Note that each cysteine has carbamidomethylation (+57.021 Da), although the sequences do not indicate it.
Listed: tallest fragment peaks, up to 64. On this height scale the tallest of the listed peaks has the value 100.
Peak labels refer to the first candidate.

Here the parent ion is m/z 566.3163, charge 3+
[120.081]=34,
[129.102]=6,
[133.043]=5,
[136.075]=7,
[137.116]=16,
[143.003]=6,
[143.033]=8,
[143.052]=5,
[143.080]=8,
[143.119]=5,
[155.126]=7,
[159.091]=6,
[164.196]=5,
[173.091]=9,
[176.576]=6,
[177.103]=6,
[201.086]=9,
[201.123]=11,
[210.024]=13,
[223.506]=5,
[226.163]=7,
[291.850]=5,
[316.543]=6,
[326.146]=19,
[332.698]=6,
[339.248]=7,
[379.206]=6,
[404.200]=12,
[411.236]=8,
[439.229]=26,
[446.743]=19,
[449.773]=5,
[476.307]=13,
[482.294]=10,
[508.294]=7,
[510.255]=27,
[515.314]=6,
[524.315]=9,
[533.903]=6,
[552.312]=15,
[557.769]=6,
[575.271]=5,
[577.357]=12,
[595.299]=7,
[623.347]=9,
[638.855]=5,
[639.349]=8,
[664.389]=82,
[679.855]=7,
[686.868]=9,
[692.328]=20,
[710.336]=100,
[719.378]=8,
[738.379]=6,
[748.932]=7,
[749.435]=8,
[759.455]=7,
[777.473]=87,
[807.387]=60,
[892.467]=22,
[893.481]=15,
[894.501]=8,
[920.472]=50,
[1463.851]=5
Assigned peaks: y1 = 155.126, y2 = 226.163, y3 = 339.248, y4 = 476.307, y5 = 577.357, y6 = 664.389, y6 2+ = 332.698, y7 = 777.473, y13 2+ = 748.932, b2 = 201.086, b5 = 595.299, b6 = 710.336, b7 = 807.387, b7 2+ = 404.200, b8 = 920.472, b12 2+ = 679.855, y1-H2O = 137.116, y7-H2O = 759.455, b6-H2O = 692.328, a2 = 173.091, int. IS = 201.123, int. STH = 326.146, int. ISTH = 439.229, int. LR[Label:13C(6)15N(4)]DD = 510.255, y13 2+ 13C = 749.435
Leading candidate: AELR[Label:13C(6)15N(4)]DDPIISTHLAK[Label:13C(6)15N(2)] (99%)
Modifications: a heavy SILAC label on R4 and a heavy SILAC label on K15; Theoretical neutral mass: 1695.9275 Da; Precursor mass error: -0.2 ppm; Bond coverage: 11 of 14; Protein match: 26S proteasome non-ATPase regulatory subunit 11 (PSMD11, O00231); Protein's organism: Homo sapiens; Observed mass: 1695.927 Da; Stretches of unproven order: A1-E2, L3-D5

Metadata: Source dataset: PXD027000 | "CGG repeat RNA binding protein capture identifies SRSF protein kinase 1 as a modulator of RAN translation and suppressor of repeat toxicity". Source species: Homo sapiens. Sample details: strain: HEK293T; material: cells; extract: FLAG pull-down of PP7-tagged RNA. Protein digestion was performed with trypsin. Acquired on Orbitrap Fusion with HCD.